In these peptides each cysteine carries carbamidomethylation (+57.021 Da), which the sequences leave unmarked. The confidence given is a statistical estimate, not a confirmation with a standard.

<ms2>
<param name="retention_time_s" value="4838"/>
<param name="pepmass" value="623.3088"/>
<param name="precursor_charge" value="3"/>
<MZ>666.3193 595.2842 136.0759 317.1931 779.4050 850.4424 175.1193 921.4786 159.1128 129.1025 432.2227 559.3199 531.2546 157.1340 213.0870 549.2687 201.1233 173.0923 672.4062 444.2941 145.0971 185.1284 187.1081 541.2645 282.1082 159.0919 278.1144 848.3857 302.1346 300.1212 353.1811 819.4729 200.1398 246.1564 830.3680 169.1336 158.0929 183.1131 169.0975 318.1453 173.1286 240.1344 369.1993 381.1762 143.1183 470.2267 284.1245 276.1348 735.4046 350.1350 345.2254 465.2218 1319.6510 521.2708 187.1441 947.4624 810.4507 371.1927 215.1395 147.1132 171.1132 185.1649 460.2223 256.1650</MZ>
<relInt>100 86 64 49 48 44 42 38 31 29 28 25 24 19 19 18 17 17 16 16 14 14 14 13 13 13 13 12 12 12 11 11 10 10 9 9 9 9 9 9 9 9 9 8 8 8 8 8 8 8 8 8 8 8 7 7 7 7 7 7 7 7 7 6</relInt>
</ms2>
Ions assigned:
mz,ion
175.1193,y1
246.1564,y2
317.1931,y3
432.2227,y4
595.2842,y5
666.3193,y6
779.4050,y7
850.4424,y8
921.4786,y9
1319.6510,y13
173.0923,b2
549.2687,b6
848.3857,b9
158.0929,y1-NH3
318.1453,b3-H2O
531.2546,b6-H2O
830.3680,b9-H2O
145.0971,a2
521.2708,a6
143.1183,internal-VA-CO
157.1340,internal-AL-CO
171.1132,internal-VA
185.1284,internal-AL
213.0870,internal-PD
256.1650,internal-AAL
278.1144,internal-YGG
282.1082,internal-PDS-H2O
300.1212,internal-PDS
350.1350,internal-AYD
470.2267,internal-PDSVA
541.2645,internal-PDSVAA
136.0759,immonium Y
Likeliest peptide: ATYGGVPDSVAALAYDAAR [99%]
Modifications: none
Theoretical neutral mass: 1866.9112 Da
Precursor mass error: -3.5 ppm
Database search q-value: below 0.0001
From protein: Receptor family ligand-binding protein (MXAN_1151, Q1DD62)
Position in protein: 272-290
Protein's organism: Myxococcus xanthus
Residues whose order the peaks leave open: A1-T2, Y3-V6, P7-S9
Likely co-fragmented peptide: SVDISESSNEFLDVVAR/3 at m/z 622.97, with b2 187.1081, b3 302.1346, y3 345.2254, y4 444.2941, y5 559.3199, y6 672.4062, y7 819.4729

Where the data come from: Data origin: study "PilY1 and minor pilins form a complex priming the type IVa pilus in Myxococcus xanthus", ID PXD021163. Derived from Myxococcus xanthus DK 1622. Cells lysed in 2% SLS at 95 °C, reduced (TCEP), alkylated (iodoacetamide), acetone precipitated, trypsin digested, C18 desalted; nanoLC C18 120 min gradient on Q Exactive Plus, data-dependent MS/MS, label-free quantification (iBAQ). The sample: strain: DK1622 derivative. Protein cleavage by trypsin.